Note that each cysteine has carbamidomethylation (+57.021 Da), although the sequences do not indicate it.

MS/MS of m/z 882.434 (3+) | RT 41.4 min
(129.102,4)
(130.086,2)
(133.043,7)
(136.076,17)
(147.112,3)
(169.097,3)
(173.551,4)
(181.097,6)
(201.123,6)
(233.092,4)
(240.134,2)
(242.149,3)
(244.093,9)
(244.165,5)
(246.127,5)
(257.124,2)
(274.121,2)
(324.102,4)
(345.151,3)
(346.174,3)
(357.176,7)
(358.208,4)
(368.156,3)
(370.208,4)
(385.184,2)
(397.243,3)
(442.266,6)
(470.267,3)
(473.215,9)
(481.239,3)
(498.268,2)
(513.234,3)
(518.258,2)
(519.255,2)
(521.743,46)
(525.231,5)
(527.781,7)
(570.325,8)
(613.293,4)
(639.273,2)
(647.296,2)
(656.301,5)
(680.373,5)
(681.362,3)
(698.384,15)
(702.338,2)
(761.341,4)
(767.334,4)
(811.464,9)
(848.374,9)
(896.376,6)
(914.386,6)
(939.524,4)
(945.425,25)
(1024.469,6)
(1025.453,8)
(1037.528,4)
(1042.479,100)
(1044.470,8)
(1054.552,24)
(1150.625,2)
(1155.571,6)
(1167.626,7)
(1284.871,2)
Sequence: ISLQQQIQDIYCLPPSNENQEK - 99%
Formula: C113H181N31O40S
Matched intensity: 81%
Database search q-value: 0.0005
Measured neutral mass: 2644.280 Da
Peak labels: 1042.479 is y(9); 521.743 is y(9)++; 945.425 is y(8); 1054.552 is b(9); 136.076 is Y immonium; 698.384 is b(6); 811.464 is b(7); 473.215 is y(8)++; 848.374 is y(7); 244.093 is int QD; 570.325 is b(5); 1025.453 is y(9)-NH3; 1167.626 is b(10); 133.043 is C(cam) immonium; 357.176 is int IQD; 201.123 is b(2); 1024.469 is y(9)-H2O; 1155.571 is y(10); 442.266 is b(4); 525.231 is int PPSNE; 680.373 is b(6)-H2O; 246.127 is int CL-CO; 324.102 is int YC; 761.341 is y(6); 1037.528 is b(9)-NH3; 129.102 is y(1)-H2O; 939.524 is b(8); 370.208 is int LQQ; 147.112 is y(1); 681.362 is b(6)-NH3; 513.234 is y(9)-NH3++; 242.149 is int LQ; 385.184 is int QQQ; 639.273 is int PPSNEN; 130.086 is y(1)-NH3; 257.124 is int QQ; 498.268 is int LQQQ; 274.121 is int CL; 647.296 is y(5); 518.258 is y(4)

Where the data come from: The proteins had been digested by trypsin. Instrument used: Orbitrap Fusion.